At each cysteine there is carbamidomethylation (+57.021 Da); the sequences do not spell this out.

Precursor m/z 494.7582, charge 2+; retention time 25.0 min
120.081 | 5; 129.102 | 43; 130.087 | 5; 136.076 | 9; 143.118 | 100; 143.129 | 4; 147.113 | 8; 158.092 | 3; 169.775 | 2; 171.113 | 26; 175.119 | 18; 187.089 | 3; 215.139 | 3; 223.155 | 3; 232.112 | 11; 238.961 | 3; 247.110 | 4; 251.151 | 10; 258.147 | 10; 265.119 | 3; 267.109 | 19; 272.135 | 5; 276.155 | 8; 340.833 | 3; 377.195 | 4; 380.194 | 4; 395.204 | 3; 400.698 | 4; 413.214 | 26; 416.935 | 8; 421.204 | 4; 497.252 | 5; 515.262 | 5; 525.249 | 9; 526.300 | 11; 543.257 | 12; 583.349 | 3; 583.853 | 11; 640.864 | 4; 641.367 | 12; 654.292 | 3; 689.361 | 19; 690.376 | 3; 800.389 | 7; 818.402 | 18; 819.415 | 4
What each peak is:
mz,ion
129.102,y1-H2O
130.087,y1-NH3
136.076,imm(Y)
143.118,a2
147.113,y1
171.113,b2
223.155,int(LH-CO)
251.151,int(LH)
258.147,y2-H2O
267.109,int(HE)
276.155,y2
380.194,int(LHE)
395.204,y3-H2O
400.698,y6-H2O++
413.214,y3
526.300,y4
543.257,int(EYLH)
689.361,y5
800.389,y6-H2O
818.402,y6
Plausible peptides: {"GLEYLHEK": "high"}
Molecular formula: C45H69N11O14
Calculated mass: 987.5025 Da
Mass error: -0.7 ppm
Share of listed intensity explained: 71%
Bonds covered: 6 of 7
Residues whose order the peaks leave open: G1-L2

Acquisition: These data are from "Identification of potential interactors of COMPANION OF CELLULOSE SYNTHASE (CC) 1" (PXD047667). This sample is of Arabidopsis thaliana origin. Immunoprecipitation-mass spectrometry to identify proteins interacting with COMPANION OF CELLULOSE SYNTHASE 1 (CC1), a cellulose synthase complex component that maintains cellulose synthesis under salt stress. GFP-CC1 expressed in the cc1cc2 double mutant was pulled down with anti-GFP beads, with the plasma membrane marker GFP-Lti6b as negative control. The sample: material: seedlings; time: 10 days growth; medium: liquid half-strength Murashige and Skoog with 1% sucrose; extract: microsomal fraction, anti-GFP immunoprecipitation. Digestion protease: trypsin. These are HCD spectra acquired on Q Exactive HF.